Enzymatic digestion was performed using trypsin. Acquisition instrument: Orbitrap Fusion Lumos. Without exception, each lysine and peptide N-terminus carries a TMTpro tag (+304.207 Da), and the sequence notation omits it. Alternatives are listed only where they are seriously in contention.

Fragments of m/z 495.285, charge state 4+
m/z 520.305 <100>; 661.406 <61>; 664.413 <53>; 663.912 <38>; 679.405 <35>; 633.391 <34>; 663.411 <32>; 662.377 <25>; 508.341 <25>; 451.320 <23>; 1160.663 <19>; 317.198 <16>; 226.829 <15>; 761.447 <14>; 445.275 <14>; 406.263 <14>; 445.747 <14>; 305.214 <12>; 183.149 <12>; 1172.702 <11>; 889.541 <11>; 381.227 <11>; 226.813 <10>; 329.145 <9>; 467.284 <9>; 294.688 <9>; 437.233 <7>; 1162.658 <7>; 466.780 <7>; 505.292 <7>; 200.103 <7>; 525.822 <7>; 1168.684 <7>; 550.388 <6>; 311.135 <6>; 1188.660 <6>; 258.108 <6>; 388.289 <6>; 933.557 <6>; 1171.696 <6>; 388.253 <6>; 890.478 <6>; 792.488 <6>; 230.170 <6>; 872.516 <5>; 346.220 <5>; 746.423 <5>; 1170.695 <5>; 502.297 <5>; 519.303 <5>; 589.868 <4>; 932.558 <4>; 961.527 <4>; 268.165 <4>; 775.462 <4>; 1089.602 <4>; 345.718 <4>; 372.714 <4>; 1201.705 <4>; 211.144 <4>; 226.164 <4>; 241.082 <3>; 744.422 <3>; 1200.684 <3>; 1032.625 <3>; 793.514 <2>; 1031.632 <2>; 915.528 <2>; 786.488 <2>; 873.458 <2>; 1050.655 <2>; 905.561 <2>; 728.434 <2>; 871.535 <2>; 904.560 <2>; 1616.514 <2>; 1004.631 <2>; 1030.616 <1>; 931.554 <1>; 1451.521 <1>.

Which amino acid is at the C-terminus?
That is lysine (K).

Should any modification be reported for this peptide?
The answer is no.

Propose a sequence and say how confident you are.
  TNLQEAQPLGNGK: 99%

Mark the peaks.
y1 2+ 226.164
internal PLG 268.165
cleaved tag 305.214
internal QEA-H2O 311.135
internal QEA 329.145
b1 406.263
y6 2+ 445.275
y1 451.320
b2-H2O 502.297
y2 508.341
b2 520.305
b3 633.391
y4-NH3 662.377
y4 679.405
b4-NH3 744.422
b4 761.447
y5-NH3 775.462
y5 792.488
y6-NH3 872.516
b5-NH3 873.458
y6 889.541
b6 961.527

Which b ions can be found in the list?
b1, b2, b3, b4 and b6.

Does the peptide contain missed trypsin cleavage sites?
Missed cleavages: none.

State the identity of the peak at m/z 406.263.
The ion b1 accounts for m/z 406.263: the first residue (T), charge 1+.